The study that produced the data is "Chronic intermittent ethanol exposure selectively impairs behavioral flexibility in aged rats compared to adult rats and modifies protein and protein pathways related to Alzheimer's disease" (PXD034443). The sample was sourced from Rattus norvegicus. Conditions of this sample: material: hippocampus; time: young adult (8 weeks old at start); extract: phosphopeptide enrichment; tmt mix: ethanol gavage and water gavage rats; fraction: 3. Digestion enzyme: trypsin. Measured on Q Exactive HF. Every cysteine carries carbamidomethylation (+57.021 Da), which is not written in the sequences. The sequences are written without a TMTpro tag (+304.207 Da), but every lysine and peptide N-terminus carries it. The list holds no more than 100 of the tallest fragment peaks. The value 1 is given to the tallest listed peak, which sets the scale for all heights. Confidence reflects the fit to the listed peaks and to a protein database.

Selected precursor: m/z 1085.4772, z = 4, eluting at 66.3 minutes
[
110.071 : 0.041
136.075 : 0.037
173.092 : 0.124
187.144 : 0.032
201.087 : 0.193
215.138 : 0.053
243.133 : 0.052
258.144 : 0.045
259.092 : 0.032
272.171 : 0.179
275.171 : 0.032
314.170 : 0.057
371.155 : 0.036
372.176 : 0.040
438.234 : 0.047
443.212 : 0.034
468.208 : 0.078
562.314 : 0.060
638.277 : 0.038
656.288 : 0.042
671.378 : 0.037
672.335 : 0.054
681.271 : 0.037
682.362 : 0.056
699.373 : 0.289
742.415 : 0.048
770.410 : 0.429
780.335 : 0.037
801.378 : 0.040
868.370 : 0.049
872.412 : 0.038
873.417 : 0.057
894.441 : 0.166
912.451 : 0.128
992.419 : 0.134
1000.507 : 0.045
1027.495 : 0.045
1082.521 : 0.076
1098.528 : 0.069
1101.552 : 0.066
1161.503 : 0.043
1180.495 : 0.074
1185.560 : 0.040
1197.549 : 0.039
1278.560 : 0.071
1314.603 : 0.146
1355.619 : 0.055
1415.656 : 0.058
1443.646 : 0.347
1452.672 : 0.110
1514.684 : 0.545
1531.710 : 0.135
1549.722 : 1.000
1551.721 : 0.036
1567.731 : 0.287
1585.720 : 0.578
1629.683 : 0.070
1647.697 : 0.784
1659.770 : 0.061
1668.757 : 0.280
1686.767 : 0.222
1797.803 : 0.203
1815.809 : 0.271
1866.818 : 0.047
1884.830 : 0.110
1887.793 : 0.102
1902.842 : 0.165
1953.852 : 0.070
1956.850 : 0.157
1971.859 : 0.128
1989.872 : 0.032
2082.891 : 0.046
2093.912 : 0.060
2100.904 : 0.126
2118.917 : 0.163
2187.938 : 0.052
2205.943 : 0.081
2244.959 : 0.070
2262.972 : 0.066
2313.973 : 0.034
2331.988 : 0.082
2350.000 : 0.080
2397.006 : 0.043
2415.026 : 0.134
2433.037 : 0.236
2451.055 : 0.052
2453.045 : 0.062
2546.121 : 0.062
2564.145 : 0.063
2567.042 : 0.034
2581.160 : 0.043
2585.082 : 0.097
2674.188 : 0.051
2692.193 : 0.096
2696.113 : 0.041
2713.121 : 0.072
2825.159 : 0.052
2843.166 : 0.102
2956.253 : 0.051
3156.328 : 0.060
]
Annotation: y(2) +PR at 272.171, y(5) +NQS[+79.9663] at 681.271, y(6) +V at 780.335, y(8) +PD at 992.419, y(10) +ST at 1180.495, y(15) at 1647.697, b(3) +EGA at 562.314, b(4) +H at 699.373, b(5) +A at 770.410, b(7) +PC at 1027.495, b(8) +A at 1098.528, b(9) +S at 1185.560, b(10) +E at 1314.603, b(11) +E at 1443.646, b(12) +A at 1514.684, b(13) +A at 1585.720, b(14) +T at 1686.767, b(15) +E at 1815.809, b(16) +S at 1902.842, b(17) +S at 1989.872, b(18) +E at 2118.917, b(19) +S at 2205.943, b(20) +G at 2262.972, b(21) +S at 2350.000, b(22) +T at 2451.055, b(23) +L at 2564.145, b(24) +Q at 2692.193, b(38)^2 at 2082.891, y(6)-98 at 682.362, y(8)-98 at 894.441, y(10)-98 at 1082.521, y(11)-98 at 1197.549, y(13)-98 at 1355.619, y(14)-98 at 1452.672, y(15)-98 at 1549.722, y(15)-18 at 1629.683, b(14)-18 at 1668.757, b(15)-18 at 1797.803, b(16)-18 at 1884.830, b(17)-18 at 1971.859, b(18)-18 at 2100.904, b(19)-18 at 2187.938, b(20)-18 at 2244.959, b(21)-18 at 2331.988, b(22)-18 at 2433.037, b(23)-18 at 2546.121, b(24)-18 at 2674.188, a(4) at 671.378, a(5) at 742.415, a(11) at 1415.656, internal AT at 173.092, internal TL-28 at 187.144, internal EA at 201.087, internal TL at 215.138, internal EE at 259.092, internal PSAD at 371.155, internal PPSAD at 468.208, imm. H at 110.071
Possible identities:
- EGAHAPCASEEAATESSESGSTLQPPSADSTPDVNQS[+79.9663]PR (firm, 99%)
Modifications: phosphorylation on S37
Precursor error: -0.7 ppm
Explained intensity: 76%
Backbone bonds with an ion: 27 of 38
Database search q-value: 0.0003
Order not fixed by the main ion series: E1-A3, P6-C7, P25-D29, S30-T31, P32-D33, N35-S37